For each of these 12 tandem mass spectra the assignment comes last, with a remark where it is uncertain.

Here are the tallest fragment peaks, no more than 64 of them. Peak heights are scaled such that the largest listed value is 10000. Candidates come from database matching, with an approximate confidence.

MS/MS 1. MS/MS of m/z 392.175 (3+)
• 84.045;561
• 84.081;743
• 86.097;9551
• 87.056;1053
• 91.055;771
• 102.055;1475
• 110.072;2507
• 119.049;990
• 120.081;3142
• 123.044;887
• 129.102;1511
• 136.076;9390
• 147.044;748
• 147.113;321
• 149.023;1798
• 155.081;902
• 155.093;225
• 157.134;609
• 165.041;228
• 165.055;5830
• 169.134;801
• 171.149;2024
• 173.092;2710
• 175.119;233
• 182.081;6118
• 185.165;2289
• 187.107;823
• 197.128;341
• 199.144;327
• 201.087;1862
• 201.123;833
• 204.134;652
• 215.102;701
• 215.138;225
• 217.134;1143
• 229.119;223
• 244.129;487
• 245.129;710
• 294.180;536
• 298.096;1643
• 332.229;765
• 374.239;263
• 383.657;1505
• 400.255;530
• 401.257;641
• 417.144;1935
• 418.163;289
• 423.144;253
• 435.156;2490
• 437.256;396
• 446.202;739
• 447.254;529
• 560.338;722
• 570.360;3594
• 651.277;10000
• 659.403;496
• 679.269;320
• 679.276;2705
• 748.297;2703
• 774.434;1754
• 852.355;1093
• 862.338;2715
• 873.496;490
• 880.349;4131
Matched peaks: y1+ (182.081), b2+ (298.096), b3+ (435.156), b5+ (679.276), b6++ (383.657), b7+ (880.349), b3-H2O+ (417.144), b6-H2O+ (748.297), b7-H2O+ (862.338), a5+ (651.277), a7+ (852.355), int. PF-CO (217.134), int. PF (245.129), int. PFSN (446.202), L/I immonium (86.097), N immonium (87.056), H immonium (110.072), F immonium (120.081), Y immonium (136.076)
Peptide call: HC(cam)HPFSNLY (prob. 99%)
Intensity explained: 60%
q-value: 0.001

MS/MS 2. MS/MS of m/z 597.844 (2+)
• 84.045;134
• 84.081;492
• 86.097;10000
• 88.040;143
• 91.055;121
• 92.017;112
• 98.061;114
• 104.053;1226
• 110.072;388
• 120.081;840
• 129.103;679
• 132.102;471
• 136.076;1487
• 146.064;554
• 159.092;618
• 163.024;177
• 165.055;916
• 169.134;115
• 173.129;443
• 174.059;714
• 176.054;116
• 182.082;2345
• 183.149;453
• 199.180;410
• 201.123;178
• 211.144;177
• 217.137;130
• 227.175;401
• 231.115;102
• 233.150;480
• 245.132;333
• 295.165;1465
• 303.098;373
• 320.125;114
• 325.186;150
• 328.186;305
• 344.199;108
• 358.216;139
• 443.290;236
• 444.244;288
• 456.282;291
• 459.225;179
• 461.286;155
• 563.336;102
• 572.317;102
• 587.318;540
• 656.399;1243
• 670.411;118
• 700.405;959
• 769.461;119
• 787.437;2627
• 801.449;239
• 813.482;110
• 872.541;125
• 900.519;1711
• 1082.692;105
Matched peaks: y1+ (182.082), y2+ (295.165), b2+ (201.123), b4+ (444.244), b6+ (656.399), b7+ (787.437), b8+ (900.519), a2+ (173.129), int. LL-CO (199.180), int. ML-CO (217.137), int. LL (227.175), int. VM (231.115), int. ML (245.132), int. DLV (328.186), int. LVM (344.199), int. MLL (358.216), int. KDLV (456.282), int. DLVM (459.225), K-NH3 immonium (84.081), L/I immonium (86.097), D immonium (88.040), M immonium (104.053), Y immonium (136.076)
Peptide call: SLKDLVMLLY (prob. 99%)
Intensity explained: 71%
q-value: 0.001

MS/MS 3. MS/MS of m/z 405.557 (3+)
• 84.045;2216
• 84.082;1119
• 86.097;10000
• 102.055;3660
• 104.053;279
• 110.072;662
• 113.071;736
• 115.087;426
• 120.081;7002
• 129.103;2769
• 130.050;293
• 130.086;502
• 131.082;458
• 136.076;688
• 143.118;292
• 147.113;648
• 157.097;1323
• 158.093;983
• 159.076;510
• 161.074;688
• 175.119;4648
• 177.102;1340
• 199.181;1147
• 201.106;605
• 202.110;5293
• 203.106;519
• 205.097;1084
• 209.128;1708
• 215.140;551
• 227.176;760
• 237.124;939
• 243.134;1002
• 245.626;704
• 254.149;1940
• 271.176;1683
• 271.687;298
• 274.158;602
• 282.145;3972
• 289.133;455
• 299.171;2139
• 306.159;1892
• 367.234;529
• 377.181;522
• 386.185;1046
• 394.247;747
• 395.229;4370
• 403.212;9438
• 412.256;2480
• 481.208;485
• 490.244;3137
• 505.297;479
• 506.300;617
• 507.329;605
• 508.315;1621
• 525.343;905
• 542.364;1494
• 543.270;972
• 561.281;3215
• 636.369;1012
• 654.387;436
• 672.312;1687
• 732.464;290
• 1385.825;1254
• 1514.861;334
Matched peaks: y1+ (175.119), y2+ (306.159), y3+ (403.212), y3++ (202.110), y4+ (490.244), y4++ (245.626), y5+ (561.281), b2+ (299.171), b3+ (412.256), b4+ (525.343), b5+ (654.387), y2-NH3+ (289.133), y3-NH3+ (386.185), y5-H2O+ (543.270), y6-H2O+ (672.312), b2-NH3+ (282.145), b3-H2O+ (394.247), b3-NH3+ (395.229), b4-H2O+ (507.329), b4-NH3+ (508.315), b5-H2O+ (636.369), a1+ (158.093), a2+ (271.176), int. AS-CO (131.082), int. AS (159.076), int. LI-CO (199.181), int. IE-CO (215.140), int. LI (227.176), int. IE (243.134), E-H2O immonium (84.045), L/I immonium (86.097), E immonium (102.055), M immonium (104.053)
Peptide call: (cam)-QLIIEASPMR (prob. 60%)

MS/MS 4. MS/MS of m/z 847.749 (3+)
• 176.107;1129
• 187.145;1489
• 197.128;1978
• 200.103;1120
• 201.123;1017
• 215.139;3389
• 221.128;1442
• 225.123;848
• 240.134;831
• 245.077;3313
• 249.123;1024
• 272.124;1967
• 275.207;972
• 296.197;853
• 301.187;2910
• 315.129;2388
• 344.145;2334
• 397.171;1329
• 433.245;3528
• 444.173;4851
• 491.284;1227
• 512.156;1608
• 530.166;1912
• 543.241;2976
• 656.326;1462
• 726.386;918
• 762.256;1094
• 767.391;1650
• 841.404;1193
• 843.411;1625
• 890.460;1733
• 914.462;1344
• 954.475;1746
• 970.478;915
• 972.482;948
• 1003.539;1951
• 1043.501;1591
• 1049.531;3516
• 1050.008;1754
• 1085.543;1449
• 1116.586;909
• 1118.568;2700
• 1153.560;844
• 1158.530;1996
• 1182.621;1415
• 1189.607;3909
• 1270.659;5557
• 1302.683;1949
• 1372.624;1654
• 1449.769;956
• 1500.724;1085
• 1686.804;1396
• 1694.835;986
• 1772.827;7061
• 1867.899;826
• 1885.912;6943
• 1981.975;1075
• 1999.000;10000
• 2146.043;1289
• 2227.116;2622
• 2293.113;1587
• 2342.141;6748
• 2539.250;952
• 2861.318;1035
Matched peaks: y2+ (275.207), y4+ (491.284), y6+ (767.391), y7+ (914.462), y8+ (1043.501), y9+ (1158.530), y11+ (1372.624), y12+ (1500.724), y14++ (843.411), y15+ (1772.827), y16+ (1885.912), y17+ (1999.000), y18++ (1049.531), y19+ (2227.116), y20+ (2342.141), b2+ (200.103), b3+ (315.129), b4+ (444.173), b5+ (543.241), b6+ (656.326), y16-H2O+ (1867.899), y17-NH3+ (1981.975), int. LS (201.123), int. DE (245.077), int. VDE (344.145)
Peptide call: (carb)-GVDEVLLSGQKDVDEFFESEKK (prob. 80%)

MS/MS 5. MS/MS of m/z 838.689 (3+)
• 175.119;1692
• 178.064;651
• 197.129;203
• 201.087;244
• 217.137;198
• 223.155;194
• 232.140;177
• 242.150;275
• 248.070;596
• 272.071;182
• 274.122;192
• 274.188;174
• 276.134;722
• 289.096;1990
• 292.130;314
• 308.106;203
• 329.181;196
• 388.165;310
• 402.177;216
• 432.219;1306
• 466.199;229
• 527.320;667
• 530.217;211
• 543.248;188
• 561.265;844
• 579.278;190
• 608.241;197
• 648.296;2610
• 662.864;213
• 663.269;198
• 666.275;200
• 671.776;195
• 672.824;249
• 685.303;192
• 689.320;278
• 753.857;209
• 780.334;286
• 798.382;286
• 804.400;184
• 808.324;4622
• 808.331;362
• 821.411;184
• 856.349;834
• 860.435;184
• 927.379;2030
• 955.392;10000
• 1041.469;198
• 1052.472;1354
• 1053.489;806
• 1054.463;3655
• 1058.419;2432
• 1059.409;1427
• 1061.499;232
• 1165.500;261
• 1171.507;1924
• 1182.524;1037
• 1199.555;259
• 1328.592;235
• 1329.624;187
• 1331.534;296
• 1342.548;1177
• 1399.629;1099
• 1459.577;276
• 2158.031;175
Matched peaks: y1+ (175.119), y4+ (432.219), y5+ (561.265), y6+ (648.296), y7+ (808.324), y8+ (955.392), y9+ (1054.463), y10+ (1182.524), y11+ (1342.548), y11++ (671.776), b8+ (856.349), b9+ (927.379), b10+ (1058.419), b11+ (1171.507), b12+ (1331.534), b12++ (666.275), b13+ (1459.577), y5-H2O+ (543.248), y10-NH3+ (1165.500), y11-NH3++ (663.269), int. EA (201.087), int. C(cam)S (248.070), int. IC(cam) (274.122), int. C(cam)Q (289.096), int. FC(cam) (308.106), int. C(cam)QV (388.165), int. IC(cam)Q (402.177)
Peptide call: GSETSQHEAMIC(cam)QVFC(cam)SEAADR isolated at M+1 (prob. 99%)
Intensity explained: 75%
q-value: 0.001

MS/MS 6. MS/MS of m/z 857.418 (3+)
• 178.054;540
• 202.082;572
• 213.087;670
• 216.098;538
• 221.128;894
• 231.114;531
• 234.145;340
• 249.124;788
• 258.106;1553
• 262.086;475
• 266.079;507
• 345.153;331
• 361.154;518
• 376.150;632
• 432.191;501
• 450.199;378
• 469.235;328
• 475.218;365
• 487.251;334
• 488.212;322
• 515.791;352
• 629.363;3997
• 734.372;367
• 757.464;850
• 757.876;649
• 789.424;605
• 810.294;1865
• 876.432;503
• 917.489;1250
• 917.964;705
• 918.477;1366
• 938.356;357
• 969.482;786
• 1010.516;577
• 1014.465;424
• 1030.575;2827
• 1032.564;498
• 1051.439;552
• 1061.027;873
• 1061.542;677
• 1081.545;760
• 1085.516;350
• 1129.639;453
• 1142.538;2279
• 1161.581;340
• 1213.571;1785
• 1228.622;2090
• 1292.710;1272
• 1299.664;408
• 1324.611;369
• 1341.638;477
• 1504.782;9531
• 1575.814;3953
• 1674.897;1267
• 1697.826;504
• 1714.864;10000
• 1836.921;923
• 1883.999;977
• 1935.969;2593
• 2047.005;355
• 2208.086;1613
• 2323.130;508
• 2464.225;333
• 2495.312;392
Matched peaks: y2+ (234.145), y6+ (629.363), y7+ (757.464), y8+ (917.489), y9+ (1030.575), y9++ (515.791), y10+ (1129.639), y11+ (1292.710), y13+ (1504.782), y14+ (1575.814), y15+ (1674.897), y16++ (917.964), y17+ (1935.969), y19++ (1061.027), y20+ (2208.086), b2+ (249.124), b4+ (450.199), y18-NH3+ (2047.005), b2-H2O+ (231.114), b3-H2O+ (345.153), b4-H2O+ (432.191), a2+ (221.128), int. NS (202.082), int. PD (213.087), int. TN (216.098), int. TC(cam) (262.086), int. TC(cam)V (361.154), int. PDY (376.150), int. PDYV (475.218)
Peptide call: FTNSGQTC(cam)VAPDYVLC(cam)KPGIQSK (prob. 75%)

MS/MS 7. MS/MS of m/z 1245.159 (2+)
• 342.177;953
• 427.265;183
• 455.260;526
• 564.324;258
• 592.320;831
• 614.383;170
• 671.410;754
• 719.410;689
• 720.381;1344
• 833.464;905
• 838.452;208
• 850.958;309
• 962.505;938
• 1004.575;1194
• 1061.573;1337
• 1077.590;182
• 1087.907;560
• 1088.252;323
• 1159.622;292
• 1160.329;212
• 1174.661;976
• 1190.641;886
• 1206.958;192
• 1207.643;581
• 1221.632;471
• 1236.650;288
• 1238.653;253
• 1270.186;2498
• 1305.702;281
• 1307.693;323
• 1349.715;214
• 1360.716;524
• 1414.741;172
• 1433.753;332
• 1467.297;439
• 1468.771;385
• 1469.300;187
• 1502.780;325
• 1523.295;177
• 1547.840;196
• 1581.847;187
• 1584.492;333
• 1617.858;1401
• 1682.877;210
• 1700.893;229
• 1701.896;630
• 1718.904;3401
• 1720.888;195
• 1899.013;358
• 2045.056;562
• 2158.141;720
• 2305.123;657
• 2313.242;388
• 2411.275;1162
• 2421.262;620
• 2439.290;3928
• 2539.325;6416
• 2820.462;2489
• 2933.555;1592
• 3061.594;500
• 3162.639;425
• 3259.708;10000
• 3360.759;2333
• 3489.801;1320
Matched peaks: y7+ (719.410), y11+ (1077.590), y13+ (1305.702), y14+ (1433.753), precursor-NH3++ (1236.650)
Peptide call: NMLLDEGGLLQVESASLPVASFAK (prob. 60%); alternatively ASTEKANFNLPRPIMLNSDLTR isolated at M+1 (prob. 15%)
More than one sequence is compatible with the scan.

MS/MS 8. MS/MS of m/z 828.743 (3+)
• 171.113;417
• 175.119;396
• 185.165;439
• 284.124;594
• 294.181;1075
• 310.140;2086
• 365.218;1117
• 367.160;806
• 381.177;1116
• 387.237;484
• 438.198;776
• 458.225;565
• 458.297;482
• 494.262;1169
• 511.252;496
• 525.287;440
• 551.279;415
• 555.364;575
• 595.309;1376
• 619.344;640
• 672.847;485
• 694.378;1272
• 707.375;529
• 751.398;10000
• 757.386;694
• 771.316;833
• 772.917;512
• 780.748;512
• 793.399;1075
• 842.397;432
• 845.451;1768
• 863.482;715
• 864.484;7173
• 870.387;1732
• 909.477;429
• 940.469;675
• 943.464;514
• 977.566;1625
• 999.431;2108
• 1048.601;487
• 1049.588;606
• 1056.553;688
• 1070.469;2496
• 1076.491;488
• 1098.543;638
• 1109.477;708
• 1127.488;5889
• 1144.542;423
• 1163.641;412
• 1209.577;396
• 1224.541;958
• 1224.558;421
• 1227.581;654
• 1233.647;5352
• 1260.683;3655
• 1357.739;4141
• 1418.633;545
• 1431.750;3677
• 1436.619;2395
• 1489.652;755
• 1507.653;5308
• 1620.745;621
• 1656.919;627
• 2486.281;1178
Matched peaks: y2+ (294.181), y3+ (365.218), y4+ (494.262), y5+ (595.309), y6+ (694.378), y7+ (751.398), y8+ (864.484), y9+ (977.566), y10+ (1048.601), y11+ (1163.641), y12+ (1260.683), y13+ (1357.739), b6+ (771.316), b7+ (870.387), b8+ (999.431), b9+ (1070.469), b10+ (1127.488), b11+ (1224.541), b13+ (1436.619), b14+ (1507.653), b15+ (1620.745), b10-H2O+ (1109.477), b14-H2O+ (1489.652), a7+ (842.397), int. LG (171.113), int. PDA (284.124), int. PPD (310.140), int. GPPD (367.160), int. PPDA (381.177)
Peptide call: SSWWSHVEAGPPDAILGVTEAFK (prob. 99%)
Intensity explained: 68%
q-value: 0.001

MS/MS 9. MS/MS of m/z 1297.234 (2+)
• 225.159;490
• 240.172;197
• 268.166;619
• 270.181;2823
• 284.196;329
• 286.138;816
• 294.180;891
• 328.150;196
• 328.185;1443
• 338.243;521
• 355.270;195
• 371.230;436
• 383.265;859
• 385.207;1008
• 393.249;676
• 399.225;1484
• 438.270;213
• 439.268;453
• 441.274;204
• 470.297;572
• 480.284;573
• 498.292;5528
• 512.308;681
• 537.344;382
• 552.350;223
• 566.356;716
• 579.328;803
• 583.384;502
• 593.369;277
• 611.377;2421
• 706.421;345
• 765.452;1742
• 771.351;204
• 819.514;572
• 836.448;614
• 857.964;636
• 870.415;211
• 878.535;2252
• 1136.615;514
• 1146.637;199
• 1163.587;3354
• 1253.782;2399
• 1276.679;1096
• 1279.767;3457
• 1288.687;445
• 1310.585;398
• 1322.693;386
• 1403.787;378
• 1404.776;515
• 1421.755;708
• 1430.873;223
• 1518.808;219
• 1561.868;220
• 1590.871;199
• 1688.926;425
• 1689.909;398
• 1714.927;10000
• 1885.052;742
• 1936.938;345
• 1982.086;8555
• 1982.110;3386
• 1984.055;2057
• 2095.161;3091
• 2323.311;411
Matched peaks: y2+ (294.180), y3+ (393.249), y4+ (579.328), y6+ (836.448), y9+ (1163.587), y10+ (1276.679), y11+ (1404.776), y12+ (1518.808), y14+ (1714.927), y14++ (857.964), y16+ (1885.052), y17+ (1982.086), y18+ (2095.161), y20+ (2323.311), b3+ (270.181), b4+ (383.265), b5+ (498.292), b6+ (611.377), b8+ (765.452), b9+ (878.535), b5-H2O+ (480.284), b6-H2O+ (593.369), a4+ (355.270), a5+ (470.297), a6+ (583.384), int. IPG (268.166), int. PTE (328.150), int. VID (328.185), int. PVNK (439.268), int. PVNKL (552.350), int. PTEWAW (771.351)
Peptide call: GIVIDIPGIPVNKLPTEWAWVFK isolated at M+1 (prob. 99%)
Intensity explained: 68%
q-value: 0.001

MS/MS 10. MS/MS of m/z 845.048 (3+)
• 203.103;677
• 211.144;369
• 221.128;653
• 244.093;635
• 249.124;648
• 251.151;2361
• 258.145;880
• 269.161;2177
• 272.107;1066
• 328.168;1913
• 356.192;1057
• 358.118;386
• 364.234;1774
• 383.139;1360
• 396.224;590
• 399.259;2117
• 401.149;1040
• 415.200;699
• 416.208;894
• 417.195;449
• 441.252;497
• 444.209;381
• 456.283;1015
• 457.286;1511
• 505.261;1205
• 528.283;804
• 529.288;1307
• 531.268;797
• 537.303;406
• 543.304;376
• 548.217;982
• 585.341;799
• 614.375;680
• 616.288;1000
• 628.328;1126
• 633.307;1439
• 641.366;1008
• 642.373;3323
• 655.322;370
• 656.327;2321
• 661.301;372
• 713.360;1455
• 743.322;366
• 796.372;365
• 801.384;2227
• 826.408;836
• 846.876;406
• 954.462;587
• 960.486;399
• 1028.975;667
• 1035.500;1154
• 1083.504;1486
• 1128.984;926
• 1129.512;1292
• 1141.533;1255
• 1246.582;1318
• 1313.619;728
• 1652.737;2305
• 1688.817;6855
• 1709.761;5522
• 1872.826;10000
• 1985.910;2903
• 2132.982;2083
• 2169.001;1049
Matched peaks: y4+ (505.261), y14+ (1652.737), y15+ (1709.761), y16+ (1872.826), y17+ (1985.910), y18+ (2132.982), b2+ (272.107), b3+ (401.149), b4+ (548.217), b5+ (661.301), y2-H2O+ (258.145), y15-NH3++ (846.876), b3-H2O+ (383.139), a5+ (633.307)
Peptide call: C(pyrocam)KEFIYGGC(cam)NGNLNRFDTQEK (prob. 40%)

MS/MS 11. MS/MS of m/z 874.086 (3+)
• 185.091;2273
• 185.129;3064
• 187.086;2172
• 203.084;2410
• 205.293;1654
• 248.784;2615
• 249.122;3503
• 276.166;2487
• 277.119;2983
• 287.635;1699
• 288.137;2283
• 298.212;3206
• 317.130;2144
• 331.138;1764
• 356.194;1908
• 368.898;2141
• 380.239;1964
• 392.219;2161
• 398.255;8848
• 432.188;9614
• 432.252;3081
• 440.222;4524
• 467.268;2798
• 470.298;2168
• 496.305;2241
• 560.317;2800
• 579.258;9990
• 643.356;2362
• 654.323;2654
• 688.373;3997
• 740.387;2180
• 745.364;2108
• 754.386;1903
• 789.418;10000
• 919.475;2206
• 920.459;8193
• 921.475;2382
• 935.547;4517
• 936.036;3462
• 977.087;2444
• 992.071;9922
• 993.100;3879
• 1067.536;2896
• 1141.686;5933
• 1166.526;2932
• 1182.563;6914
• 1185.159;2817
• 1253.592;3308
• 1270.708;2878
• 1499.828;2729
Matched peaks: y2+ (276.166), y4+ (432.252), y5+ (560.317), y6+ (688.373), y7+ (789.418), y8+ (920.459), y9+ (1067.536), y10+ (1182.563), y11+ (1253.592), b2+ (277.119), b8+ (919.475), a2+ (249.122)
Peptide call: EFLVGEMIWNFADFMTQQGVTR isolated at M+1 (prob. 99%)
Intensity explained: 29%
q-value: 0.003

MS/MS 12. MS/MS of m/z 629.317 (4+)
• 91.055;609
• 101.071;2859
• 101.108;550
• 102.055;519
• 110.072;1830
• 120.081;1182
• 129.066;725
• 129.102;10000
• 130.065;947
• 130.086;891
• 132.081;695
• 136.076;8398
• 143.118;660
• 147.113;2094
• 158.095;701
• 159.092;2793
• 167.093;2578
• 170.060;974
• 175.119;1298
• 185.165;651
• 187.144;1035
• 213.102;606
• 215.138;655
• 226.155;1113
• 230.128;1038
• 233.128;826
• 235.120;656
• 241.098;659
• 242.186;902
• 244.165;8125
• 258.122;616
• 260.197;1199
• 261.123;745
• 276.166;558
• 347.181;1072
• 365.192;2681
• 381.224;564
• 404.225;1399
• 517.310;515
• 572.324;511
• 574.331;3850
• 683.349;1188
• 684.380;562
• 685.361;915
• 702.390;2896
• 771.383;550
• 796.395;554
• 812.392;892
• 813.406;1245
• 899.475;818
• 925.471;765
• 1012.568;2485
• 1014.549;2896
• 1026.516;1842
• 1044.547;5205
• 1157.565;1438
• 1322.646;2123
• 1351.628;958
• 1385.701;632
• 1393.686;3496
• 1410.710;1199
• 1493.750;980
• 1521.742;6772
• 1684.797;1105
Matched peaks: y1+ (175.119), y2+ (276.166), y3+ (404.225), y4+ (517.310), y5+ (574.331), y6+ (702.390), b1+ (129.066), b3+ (365.192), b11+ (1322.646), b12+ (1393.686), b13+ (1521.742), b14+ (1684.797), y6-H2O+ (684.380), y6-NH3+ (685.361), b3-H2O+ (347.181), b10-H2O+ (1157.565), a1+ (101.071), a13+ (1493.750), int. HP (235.120), E immonium (102.055), H immonium (110.072), F immonium (120.081), Y immonium (136.076)
Peptide call: (cam)-AVHPEEELRGFAQYQQGIQTR (prob. 65%); alternatively AVH(cam)PEEELRGFAQYQQGIQTR (prob. 20%)
These differ only in where the modification sits.

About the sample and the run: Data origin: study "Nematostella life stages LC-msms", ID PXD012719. Sample species: Nematostella vectensis. Peptides were produced with trypsin as the protease. These spectra were measured on Q Exactive. Fragment m/z values are singly charged equivalents where a charge could be assigned, and as recorded otherwise.